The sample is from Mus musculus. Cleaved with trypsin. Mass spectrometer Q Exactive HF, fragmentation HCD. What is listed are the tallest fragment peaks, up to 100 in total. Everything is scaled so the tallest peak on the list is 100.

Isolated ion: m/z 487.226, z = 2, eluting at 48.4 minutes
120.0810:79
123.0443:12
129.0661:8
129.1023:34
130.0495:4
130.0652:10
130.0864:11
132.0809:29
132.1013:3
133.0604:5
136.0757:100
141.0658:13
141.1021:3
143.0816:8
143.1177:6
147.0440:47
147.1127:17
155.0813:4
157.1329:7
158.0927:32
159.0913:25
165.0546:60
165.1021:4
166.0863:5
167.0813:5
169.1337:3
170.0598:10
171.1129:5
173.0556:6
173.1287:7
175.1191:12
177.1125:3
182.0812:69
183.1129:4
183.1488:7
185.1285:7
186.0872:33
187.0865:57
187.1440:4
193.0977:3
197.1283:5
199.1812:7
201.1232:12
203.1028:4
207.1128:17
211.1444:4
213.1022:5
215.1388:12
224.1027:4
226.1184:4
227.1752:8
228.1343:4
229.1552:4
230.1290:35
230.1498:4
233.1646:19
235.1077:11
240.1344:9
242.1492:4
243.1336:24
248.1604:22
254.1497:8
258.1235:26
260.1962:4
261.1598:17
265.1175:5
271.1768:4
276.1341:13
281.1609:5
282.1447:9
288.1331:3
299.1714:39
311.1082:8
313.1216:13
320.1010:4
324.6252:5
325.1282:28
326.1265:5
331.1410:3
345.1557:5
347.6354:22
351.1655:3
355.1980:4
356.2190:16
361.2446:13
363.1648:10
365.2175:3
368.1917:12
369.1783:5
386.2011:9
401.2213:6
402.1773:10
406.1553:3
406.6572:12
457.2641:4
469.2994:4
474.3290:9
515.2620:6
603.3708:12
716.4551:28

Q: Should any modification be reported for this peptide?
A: No modification to report.

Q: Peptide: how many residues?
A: The peptide has 8 residues.

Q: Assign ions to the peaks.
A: 120.0810 immonium F | 136.0757 immonium Y | 158.0927 a2 | 182.0812 y1 | 186.0872 b2 | 271.1768 a3 | 281.1609 b3-H2O | 282.1447 b3-NH3 | 299.1714 b3 | 313.1216 y2 | 345.1557 internal SFQ-H2O | 363.1648 internal SFQ | 368.1917 b4-H2O | 369.1783 b4-NH3 | 386.2011 b4 | 515.2620 b5-H2O

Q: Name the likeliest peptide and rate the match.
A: {"NAISFQMY": "95%"}

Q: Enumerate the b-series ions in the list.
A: b2, b3 and b4.